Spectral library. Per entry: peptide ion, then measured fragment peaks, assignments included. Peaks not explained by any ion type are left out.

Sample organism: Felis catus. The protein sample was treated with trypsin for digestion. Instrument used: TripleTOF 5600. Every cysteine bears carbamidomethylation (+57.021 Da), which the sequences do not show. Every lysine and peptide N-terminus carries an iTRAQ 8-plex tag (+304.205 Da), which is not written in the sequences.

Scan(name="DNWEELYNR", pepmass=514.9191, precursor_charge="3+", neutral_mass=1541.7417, ms2={102.056: (98, "imm(E)"), 136.076: (510, "imm(Y)"), 159.092: (1000, "imm(W)"), 175.119: (471, "y1"), 215.139: (91, "internal EL-CO"), 243.132: (92, "internal EL"), 272.135: (230, "y2-NH3"), 278.115: (68, "internal YN"), 289.161: (172, "y2"), 305.211: (89, "whole tag"), 420.236: (615, "b1"), 435.195: (99, "y3-NH3"), 452.225: (423, "y3"), 506.290: (153, "a2"), 534.279: (784, "b2"), 565.308: (382, "y4"), 676.341: (147, "y5-H2O"), 692.355: (94, "a3"), 694.346: (549, "y5"), 720.355: (167, "b3"), 805.373: (109, "y6-H2O"), 823.397: (309, "y6")})
Est. probability: 99%

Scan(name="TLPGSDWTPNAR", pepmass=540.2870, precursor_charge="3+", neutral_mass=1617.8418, ms2={158.095: (267, "y1-NH3"), 159.093: (822, "imm(W)"), 175.120: (774, "y1"), 229.131: (225, "y4++"), 283.143: (182, "internal PNA"), 305.213: (340, "whole tag"), 343.172: (209, "y3-NH3"), 360.201: (161, "y3"), 406.264: (543, "b1"), 440.221: (330, "y4-NH3"), 457.253: (1000, "y4"), 491.347: (212, "a2"), 519.342: (528, "b2"), 558.294: (493, "y5"), 744.372: (372, "y6")})
Est. probability: 99%

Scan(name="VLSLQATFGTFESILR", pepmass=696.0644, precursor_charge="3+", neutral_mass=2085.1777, ms2={101.072: (75, "imm(Q)"), 158.093: (80, "y1-NH3"), 173.128: (129, "internal LS-CO"), 175.118: (376, "y1"), 201.123: (137, "internal LS"), 221.128: (221, "internal TF-CO"), 231.113: (96, "internal TF-H2O"), 242.149: (73, "internal LQ"), 249.124: (97, "internal TF"), 271.178: (115, "y2-NH3"), 277.118: (114, "internal FE"), 288.201: (95, "y2"), 364.153: (73, "internal FES"), 376.284: (133, "a1"), 404.279: (1000, "b1"), 488.319: (407, "y4"), 517.362: (565, "b2"), 586.387: (75, "b3-H2O"), 604.392: (818, "b3"), 617.363: (228, "y5"), 699.464: (69, "b4-H2O"), 717.484: (197, "b4"), 764.438: (204, "y6"), 845.550: (142, "b5"), 865.488: (89, "y7"), 904.479: (125, "y8-H2O"), 916.577: (98, "b6"), 922.503: (460, "y8"), 999.606: (92, "b7-H2O"), 1069.570: (247, "y9"), 1170.626: (149, "y10"), 1241.639: (85, "y11")})
Est. probability: 99%

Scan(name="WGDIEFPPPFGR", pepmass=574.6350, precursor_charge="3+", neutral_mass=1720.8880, ms2={102.055: (88, "imm(E)"), 158.093: (152, "y1-NH3"), 159.093: (112, "imm(W)"), 175.119: (473, "y1"), 305.210: (76, "whole tag"), 358.161: (87, "internal DIE"), 459.239: (127, "y4-NH3"), 476.262: (755, "y4"), 491.284: (232, "b1"), 548.305: (177, "b2"), 663.336: (1000, "b3"), 670.368: (757, "y6"), 776.413: (152, "b4"), 817.444: (76, "y7"), 905.477: (235, "b5")})
Est. probability: 99%

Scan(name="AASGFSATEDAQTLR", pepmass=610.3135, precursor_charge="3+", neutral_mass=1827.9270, ms2={158.093: (162, "y1-NH3"), 159.077: (80, "internal AS"), 175.120: (523, "y1"), 187.071: (76, "internal DA"), 203.103: (91, "internal TE-CO"), 213.089: (76, "internal TE-H2O"), 231.099: (95, "internal TE"), 288.205: (126, "y2"), 305.211: (150, "whole tag"), 348.249: (73, "a1"), 372.226: (75, "y3-NH3"), 376.244: (875, "b1"), 389.252: (213, "y3"), 419.294: (83, "a2"), 447.284: (500, "b2"), 500.284: (91, "y4-NH3"), 516.308: (168, "b3-H2O"), 517.312: (216, "y4"), 534.314: (249, "b3"), 573.333: (229, "b4-H2O"), 588.351: (589, "y5"), 591.337: (1000, "b4"), 703.365: (704, "y6"), 710.413: (241, "a5"), 738.401: (335, "b5"), 807.421: (342, "b6-H2O"), 814.408: (79, "y7-H2O"), 825.440: (162, "b6"), 832.417: (464, "y7"), 915.442: (170, "y8-H2O"), 933.474: (417, "y8"), 1004.508: (118, "y9"), 1073.516: (76, "y10-H2O")})
Est. probability: 99%

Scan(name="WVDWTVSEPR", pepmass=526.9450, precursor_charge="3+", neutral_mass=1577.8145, ms2={159.091: (835, "imm(W)"), 175.120: (527, "y1"), 255.145: (460, "y2-NH3"), 272.172: (1000, "y2"), 463.301: (266, "a1"), 488.243: (374, "y4"), 491.284: (366, "b1"), 587.307: (276, "y5"), 688.354: (131, "y6"), 705.383: (451, "b3")})
Est. probability: 99%